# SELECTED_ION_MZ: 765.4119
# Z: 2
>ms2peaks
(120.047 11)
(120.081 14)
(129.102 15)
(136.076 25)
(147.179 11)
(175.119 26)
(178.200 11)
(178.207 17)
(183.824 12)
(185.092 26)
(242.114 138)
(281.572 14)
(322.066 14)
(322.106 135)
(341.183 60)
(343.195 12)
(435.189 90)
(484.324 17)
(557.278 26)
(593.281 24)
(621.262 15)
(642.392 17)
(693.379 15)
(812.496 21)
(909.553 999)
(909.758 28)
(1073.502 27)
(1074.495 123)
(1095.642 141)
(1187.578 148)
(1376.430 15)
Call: SSM[Oxidation]LWPGLSAPVIR (0.99)
PTMs: oxidation on M3
Molecular formula: C69H112N18O19S
Error: +1.3 ppm
Bonds covered: 7 of 13
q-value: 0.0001
Precursor neutral mass: 1528.809 Da
Matched peaks: y1 = 175.119; y4 = 484.324; y6 = 642.392; y8 = 812.496; y9 = 909.553; y10 = 1095.642; b3 = 322.106; b4 = 435.189; b5 = 621.262

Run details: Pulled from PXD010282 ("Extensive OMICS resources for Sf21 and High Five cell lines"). The study covers Spodoptera frugiperda and Trichoplusia ni. Sample conditions: strain: High Five; material: cells; extract: tryptic peptides, high pH reversed-phase prefractionated; method: MaxQuant Andromeda peak list, HCD FTMS. Digestion: trypsin. The software merged each recognised isotope cluster into one peak at charge 1.